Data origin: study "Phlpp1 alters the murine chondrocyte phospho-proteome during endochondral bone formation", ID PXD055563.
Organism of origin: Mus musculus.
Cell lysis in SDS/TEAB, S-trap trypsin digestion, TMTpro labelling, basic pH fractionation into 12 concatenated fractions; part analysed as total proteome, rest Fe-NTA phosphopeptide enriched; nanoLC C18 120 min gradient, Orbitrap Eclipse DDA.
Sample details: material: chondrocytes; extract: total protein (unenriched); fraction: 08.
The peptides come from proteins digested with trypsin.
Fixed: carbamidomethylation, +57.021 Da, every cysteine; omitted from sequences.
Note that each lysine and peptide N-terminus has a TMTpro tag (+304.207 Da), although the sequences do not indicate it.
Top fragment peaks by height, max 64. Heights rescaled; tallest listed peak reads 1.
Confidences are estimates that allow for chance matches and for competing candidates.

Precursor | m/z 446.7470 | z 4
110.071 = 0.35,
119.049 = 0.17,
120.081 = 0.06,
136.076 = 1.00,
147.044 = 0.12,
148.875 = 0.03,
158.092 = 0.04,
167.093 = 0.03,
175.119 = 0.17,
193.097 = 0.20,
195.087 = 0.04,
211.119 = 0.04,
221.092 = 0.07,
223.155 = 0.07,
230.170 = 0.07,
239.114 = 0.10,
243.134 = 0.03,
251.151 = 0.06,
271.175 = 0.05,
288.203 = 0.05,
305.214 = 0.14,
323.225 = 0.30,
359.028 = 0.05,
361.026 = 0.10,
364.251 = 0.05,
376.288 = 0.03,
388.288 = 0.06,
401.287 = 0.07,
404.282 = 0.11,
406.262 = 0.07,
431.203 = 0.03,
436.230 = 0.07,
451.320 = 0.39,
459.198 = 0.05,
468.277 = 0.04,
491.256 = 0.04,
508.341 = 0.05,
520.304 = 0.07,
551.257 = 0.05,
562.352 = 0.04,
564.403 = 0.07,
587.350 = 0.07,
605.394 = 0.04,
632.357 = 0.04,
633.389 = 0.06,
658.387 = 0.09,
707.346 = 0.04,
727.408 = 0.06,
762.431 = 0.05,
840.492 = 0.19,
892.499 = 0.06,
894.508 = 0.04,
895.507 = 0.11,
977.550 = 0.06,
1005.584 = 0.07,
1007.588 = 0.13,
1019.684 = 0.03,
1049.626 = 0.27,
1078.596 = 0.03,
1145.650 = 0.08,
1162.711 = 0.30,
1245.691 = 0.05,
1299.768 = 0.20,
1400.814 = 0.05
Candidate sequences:
* YGYTHLSAGELLR, probability 0.99
Mods: only the fixed ones; Protein: UMP-CMP kinase (Cmpk1, Q9DBP5); Protein's organism: Mus musculus
Interpreted peaks: 110.071 immonium H | 136.076 immonium Y | 158.092 y1-NH3+ | 175.119 y1+ | 271.175 y2-NH3+ | 288.203 y2+ | 305.214 cleaved tag | 401.287 y3+ | 459.198 GYTH internal | 468.277 b1+ | 587.350 y5+ | 658.387 y6+ | 727.408 y7-H2O+ | 840.492 y8-H2O+ | 977.550 y9-H2O+ | 1078.596 y10-H2O+